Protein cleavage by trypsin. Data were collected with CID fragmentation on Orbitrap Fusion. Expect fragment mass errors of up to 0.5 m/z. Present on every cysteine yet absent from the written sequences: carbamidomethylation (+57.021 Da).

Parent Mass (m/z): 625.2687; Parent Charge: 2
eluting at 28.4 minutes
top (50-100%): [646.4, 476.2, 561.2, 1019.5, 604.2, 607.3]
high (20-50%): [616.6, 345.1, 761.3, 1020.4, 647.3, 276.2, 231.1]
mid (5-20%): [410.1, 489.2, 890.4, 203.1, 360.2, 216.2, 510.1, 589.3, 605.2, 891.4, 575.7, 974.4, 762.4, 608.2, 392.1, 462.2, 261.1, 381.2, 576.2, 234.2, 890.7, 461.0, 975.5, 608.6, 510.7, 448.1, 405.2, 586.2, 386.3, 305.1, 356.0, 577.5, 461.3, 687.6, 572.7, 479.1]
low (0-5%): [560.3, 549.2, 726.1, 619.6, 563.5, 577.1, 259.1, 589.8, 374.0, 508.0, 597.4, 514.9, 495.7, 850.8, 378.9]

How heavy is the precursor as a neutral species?
(m/z − 1.00728) × 2 = 1248.523 Da.

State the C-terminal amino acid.
Arginine, written R.

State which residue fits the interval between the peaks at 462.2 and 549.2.
Peak-to-peak difference 87.0; matches serine (S), residue mass 87.0.

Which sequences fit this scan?
VMEEDPSGETR
ID confidence: 99%

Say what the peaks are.
  276.2 y2
  405.2 y3
  462.2 y4
  549.2 y5
  646.4 y6
  761.3 y7
  381.2 y7 2+
  890.4 y8
  1019.5 y9
  575.7 y10 2+
  231.1 b2
  360.2 b3
  489.2 b4
  604.2 b5
  974.4 b9
  586.2 b5-H2O
  203.1 a2
  461.3 a4
  616.6 parent-H2O 2+
  605.2 b5 M+1
  647.3 y6 M+1
  762.4 y7 M+1
  975.5 b9 M+1
  1020.4 y9 M+1